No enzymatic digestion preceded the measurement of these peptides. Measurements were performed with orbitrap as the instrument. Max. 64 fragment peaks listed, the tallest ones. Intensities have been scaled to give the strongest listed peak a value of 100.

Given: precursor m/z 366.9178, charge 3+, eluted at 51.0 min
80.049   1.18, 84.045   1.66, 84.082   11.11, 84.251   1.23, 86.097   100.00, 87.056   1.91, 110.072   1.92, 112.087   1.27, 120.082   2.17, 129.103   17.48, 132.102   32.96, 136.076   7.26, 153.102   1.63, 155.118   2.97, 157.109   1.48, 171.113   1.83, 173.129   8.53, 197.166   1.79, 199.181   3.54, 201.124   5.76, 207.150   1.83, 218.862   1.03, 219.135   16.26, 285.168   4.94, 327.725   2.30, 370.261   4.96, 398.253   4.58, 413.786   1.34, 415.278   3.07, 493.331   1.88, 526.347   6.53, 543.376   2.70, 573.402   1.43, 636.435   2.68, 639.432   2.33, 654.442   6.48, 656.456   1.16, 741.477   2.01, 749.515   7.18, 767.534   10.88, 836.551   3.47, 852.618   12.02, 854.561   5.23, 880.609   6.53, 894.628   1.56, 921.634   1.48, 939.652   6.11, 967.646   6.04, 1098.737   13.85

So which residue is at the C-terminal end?
The residue is leucine or isoleucine (L/I).

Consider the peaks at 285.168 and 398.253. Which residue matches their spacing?
Observed 113.085, residue mass 113.084, matched to leucine or isoleucine (L/I).

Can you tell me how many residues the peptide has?
Its length is 9 residues.

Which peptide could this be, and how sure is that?
RQLKKLISL
Estimated probability: 0.99

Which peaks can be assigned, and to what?
  86.097 L/I immonium
  132.102 y1
  219.135 y2
  1098.737 precursor
  852.618 a7
  84.082 K-NH3 immonium
  767.534 b6
  749.515 b6-H2O
  526.347 b4
  880.609 b7
  654.442 b5
  939.652 a8
  967.646 b8
  201.124 y2-H2O
  370.261 a3
  285.168 b2
  398.253 b3
  636.435 b5-H2O
  327.725 b5++
  84.045 Q-NH3 immonium
  573.402 y5
  112.087 R-NH3 immonium

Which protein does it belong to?
Androgen-induced gene 1 protein (AIG1, Q9NVV5), residues 77 to 85.

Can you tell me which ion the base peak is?
m/z 86.097 represents L/I immonium, namely the immonium ion of leucine or isoleucine.